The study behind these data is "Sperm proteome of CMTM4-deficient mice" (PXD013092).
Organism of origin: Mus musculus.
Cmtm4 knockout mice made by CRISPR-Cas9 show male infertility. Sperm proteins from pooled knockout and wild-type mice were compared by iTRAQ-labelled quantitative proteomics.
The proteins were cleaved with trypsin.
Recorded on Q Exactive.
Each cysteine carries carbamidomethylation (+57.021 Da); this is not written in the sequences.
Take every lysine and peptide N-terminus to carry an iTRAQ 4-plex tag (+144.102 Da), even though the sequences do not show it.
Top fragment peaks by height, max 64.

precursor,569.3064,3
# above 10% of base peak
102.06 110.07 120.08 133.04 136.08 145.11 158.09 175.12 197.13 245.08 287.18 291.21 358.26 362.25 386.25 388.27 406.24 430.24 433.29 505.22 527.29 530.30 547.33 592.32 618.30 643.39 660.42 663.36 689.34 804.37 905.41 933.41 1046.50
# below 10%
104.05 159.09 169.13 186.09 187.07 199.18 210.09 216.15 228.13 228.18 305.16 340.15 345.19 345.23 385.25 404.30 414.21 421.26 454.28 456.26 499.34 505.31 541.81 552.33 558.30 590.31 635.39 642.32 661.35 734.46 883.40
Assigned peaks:
mz,ion
291.21,y1
362.25,y2
433.29,y3
547.33,y4
660.42,y5
216.15,b1
345.19,b2
505.22,b3
618.30,b4
689.34,b5
804.37,b6
933.41,b7
1046.50,b8
345.23,y2-NH3
530.30,y4-NH3
643.39,y5-NH3
590.31,a4
661.35,a5
905.41,a7
158.09,internal-NA-CO
186.09,internal-NA
187.07,internal-AD
228.13,internal-IN
245.08,internal-DE
102.06,immonium E
133.04,immonium C(cam)
145.11,tag ion
Candidates: {"AECLADELINAAK": "99%"}
Modified residues: only the fixed ones
Elemental formula: C67[13C]6H124N18[15N]2O24S
Precursor error: +0.8 ppm
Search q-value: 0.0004
Protein match: Small ribosomal subunit protein uS7 (Rps5, P97461)
Location: 170-182
Taxon: Mus musculus
Precursor neutral mass: 1704.897 Da
Residues the ladder does not order: none